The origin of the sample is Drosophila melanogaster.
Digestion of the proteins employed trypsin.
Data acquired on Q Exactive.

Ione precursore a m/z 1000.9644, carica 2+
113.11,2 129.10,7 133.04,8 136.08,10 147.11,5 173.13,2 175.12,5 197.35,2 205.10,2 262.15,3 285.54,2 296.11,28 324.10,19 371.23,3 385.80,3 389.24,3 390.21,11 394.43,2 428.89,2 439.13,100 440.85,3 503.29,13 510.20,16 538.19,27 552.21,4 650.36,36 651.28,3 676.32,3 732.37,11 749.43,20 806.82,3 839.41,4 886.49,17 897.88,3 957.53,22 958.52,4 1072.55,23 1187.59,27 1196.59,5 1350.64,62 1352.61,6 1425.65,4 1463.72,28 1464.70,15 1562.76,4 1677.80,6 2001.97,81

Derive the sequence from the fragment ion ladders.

For the precursor at m/z 1000.9644 in charge state 2+, the neutral mass is 1999.914 Da.

y series, C-terminal residue first, counted from water plus a proton (19.018):
y1 175.12: +156.10 = R
y2 262.15: +87.03 = S
y3 390.21: +128.06 = Q
y4 503.29: +113.08 = L/I
y5 650.36: +147.07 = F
y6 749.43: +99.07 = V
y7 886.49: +137.06 = H
y8 957.53: +71.04 = A
y9 1072.55: +115.02 = D
y10 1187.59: +115.04 = D
y11 1350.64: +163.05 = Y
y12 1463.72: +113.08 = L/I
y14 1677.80: +214.08 = a gap that fits D + V (order open)
Gap from the last y ion to MH+: 323.12 = a gap that fits H + W (order open)

b series from the N-terminal end, starting value H+ (1.007):
b2 324.10: +323.09 = a gap that fits C(+57.02) + Y (order open)
b3 439.13: +115.03 = D
b4 538.19: +99.06 = V
b5 651.28: +113.09 = L/I

Partial sequence: <gap 323.09>DVLYDDAHVFLQSR. Any L could be I.

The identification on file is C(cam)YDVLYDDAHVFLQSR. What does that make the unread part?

323.09: C(cam)Y, 323.094 by calculation
Total: 1999.910 Da calculated, 1999.914 Da from the precursor.

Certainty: firm, 99%
Peak assignments: 133.04: a1, 136.08: immonium Y, 175.12: y1, 262.15: y2, 296.11: a2, 324.10: b2, 390.21: y3, 439.13: b3, 503.29: y4, 510.20: a4, 538.19: b4, 650.36: y5, 651.28: b5, 732.37: y12^2+, 749.43: y6, 839.41: y14^2+, 886.49: y7, 957.53: y8, 1072.55: y9, 1187.59: y10, 1350.64: y11, 1463.72: y12, 1677.80: y14